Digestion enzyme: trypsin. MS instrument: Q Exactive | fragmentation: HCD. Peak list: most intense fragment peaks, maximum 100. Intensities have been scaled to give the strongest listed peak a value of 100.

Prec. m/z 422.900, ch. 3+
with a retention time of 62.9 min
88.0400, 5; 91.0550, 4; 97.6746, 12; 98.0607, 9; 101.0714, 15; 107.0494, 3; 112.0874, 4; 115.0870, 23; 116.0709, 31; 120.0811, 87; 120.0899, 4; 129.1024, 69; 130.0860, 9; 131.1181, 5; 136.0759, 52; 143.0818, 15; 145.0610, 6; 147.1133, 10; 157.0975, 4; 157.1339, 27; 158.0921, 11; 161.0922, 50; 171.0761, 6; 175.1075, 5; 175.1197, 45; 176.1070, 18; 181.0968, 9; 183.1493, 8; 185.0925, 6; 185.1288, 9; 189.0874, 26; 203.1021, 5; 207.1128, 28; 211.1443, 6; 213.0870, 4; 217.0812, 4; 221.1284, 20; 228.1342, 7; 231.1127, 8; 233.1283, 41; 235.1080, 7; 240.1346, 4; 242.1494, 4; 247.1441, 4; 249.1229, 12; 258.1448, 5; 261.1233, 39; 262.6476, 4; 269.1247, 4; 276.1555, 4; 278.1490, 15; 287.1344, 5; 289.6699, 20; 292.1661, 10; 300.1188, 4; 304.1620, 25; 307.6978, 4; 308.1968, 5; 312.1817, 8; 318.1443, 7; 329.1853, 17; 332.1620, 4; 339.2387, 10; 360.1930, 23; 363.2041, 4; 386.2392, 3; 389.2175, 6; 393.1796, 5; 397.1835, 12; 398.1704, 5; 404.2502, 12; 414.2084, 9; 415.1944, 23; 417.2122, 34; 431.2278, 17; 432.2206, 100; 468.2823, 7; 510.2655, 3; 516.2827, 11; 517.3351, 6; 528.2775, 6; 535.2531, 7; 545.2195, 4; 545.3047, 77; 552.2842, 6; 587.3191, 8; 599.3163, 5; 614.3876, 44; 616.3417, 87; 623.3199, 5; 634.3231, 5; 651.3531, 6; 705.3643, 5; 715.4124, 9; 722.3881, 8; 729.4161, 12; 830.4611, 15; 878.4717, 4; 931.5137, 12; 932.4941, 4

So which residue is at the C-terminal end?
The residue is arginine (R).

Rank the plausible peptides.
YKPYVALQER - 0.95

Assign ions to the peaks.
175.1197 -> y1, 304.1620 -> y2, 432.2206 -> y3, 545.3047 -> y4, 616.3417 -> y5, 715.4124 -> y6, 878.4717 -> y7, 292.1661 -> b2, 389.2175 -> b3, 552.2842 -> b4, 651.3531 -> b5, 722.3881 -> b6, 158.0921 -> y1-NH3, 287.1344 -> y2-NH3, 414.2084 -> y3-H2O, 415.1944 -> y3-NH3, 528.2775 -> y4-NH3, 599.3163 -> y5-NH3, 431.2278 -> y7-NH3²⁺, 535.2531 -> b4-NH3, 634.3231 -> b5-NH3, 705.3643 -> b6-NH3, 360.1930 -> PYV internal, 101.0714 -> immonium Q, 112.0874 -> immonium R-NH3, 136.0759 -> immonium Y
Probable co-eluting peptide: TSFTTDPLKEK (3+, m/z 422.89): 147.1133 -> y1, 189.0874 -> b2, 276.1555 -> y2, 404.2502 -> y3, 517.3351 -> y4, 614.3876 -> y5, 729.4161 -> y6, 830.4611 -> y7, 931.5137 -> y8